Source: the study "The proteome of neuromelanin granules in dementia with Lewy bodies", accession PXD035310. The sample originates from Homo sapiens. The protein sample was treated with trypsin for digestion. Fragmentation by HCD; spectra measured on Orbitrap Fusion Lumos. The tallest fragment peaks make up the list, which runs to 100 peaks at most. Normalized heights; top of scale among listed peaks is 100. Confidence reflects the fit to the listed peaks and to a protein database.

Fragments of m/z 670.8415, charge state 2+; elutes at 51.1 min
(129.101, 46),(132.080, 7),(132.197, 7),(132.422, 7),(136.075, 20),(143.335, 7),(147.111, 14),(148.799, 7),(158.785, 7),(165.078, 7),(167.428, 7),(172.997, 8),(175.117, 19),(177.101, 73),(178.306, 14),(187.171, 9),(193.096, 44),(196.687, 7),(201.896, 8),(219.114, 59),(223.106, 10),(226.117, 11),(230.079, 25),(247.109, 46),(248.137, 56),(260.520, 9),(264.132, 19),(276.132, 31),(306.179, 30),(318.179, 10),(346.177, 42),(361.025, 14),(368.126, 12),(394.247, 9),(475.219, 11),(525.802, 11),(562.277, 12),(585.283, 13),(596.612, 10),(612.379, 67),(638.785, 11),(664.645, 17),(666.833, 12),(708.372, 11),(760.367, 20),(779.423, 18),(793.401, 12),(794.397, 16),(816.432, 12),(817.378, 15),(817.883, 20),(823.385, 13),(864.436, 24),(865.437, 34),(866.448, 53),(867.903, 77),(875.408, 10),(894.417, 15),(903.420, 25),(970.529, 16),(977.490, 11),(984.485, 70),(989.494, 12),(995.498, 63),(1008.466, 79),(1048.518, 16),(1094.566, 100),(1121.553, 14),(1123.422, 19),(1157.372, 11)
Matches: {"M[+15.9949]VVESAYE[+57.0215]VIK": 0.70, "anything else": 0.30}
Observed mass: 1339.668 Da
Labelled peaks:
mz,ion
129.101,y1-18
136.075,Imm-Y
147.111,y1
219.114,a2
247.109,b2
318.179,a3
346.177,b3
475.219,b4
779.423,y6
866.448,y7
977.490,y8-18
995.498,y8
1094.566,y9